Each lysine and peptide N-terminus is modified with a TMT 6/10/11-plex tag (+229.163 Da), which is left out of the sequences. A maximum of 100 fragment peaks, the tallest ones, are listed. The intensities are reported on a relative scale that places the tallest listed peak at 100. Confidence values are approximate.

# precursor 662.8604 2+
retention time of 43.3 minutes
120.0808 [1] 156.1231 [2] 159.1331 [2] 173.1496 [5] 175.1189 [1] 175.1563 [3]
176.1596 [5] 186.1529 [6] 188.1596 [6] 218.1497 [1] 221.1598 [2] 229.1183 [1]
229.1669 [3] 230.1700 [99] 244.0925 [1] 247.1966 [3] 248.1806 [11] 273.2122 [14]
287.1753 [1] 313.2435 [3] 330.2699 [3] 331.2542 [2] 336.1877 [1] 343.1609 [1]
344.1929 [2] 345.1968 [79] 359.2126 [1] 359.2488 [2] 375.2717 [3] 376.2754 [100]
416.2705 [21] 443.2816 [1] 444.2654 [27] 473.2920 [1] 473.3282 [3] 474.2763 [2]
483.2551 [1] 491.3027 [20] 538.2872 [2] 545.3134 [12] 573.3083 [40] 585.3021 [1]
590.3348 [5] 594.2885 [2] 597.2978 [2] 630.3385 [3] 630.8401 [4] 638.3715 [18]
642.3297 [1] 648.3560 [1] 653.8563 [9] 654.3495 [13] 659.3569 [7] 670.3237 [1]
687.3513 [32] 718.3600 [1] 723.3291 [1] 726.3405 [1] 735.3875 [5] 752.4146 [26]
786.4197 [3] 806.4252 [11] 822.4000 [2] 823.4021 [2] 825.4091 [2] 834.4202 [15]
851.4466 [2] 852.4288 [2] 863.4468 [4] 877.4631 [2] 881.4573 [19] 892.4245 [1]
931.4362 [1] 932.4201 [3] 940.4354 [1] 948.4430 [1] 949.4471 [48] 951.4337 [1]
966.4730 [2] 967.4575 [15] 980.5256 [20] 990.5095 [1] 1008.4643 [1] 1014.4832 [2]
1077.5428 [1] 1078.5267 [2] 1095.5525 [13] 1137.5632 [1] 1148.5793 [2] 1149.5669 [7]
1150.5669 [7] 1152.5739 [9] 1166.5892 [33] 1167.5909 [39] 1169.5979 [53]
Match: DVENFDK [very high]
Theoretical neutral mass: 1323.7076 Da
Precursor mass error: -1.0 ppm
Matched intensity: 67%
Backbone bonds with an ion: 6 of 6
Observed mass: 1323.706 Da
Peak labels:
F immonium 120.08
int. VE 229.12
intact tag 230.17
int. EN 244.09
int. VEN 343.16
b1 345.20
y1-NH3 359.25
y1 376.28
a2 416.27
b2 444.27
y2-H2O 473.29
y2-NH3 474.28
y2 491.30
a3 545.31
b3 573.31
y3 638.37
p-H2O^2+ 653.86
p-NH3^2+ 654.35
a4 659.36
b4-NH3 670.32
b4 687.35
y4-NH3 735.39
y4 752.41
a5 806.43
b5 834.42
y5-H2O 863.45
y5 881.46
b6-H2O 931.44
b6-NH3 932.42
b6 949.45
y6 980.53

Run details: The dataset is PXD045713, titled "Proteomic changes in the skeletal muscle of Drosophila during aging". Sample organism: Drosophila melanogaster. Thoraces (50 per sample) homogenised in 8 M urea, LysC/trypsin digestion, TMT 10-plex labelling, pooled, basic pH reverse-phase fractionation, acidic pH C18 nanoLC-MS/MS on Orbitrap Fusion, data-dependent HCD. Experimental condition: run type: fraction series; strain: w1118; material: thorax (skeletal muscle), male; mixed conditions: age 1 week and 8 weeks; fraction: 1. Digestion of the proteins employed trypsin. The peptide ions were fragmented by HCD; the mass spectrometer was Orbitrap Fusion.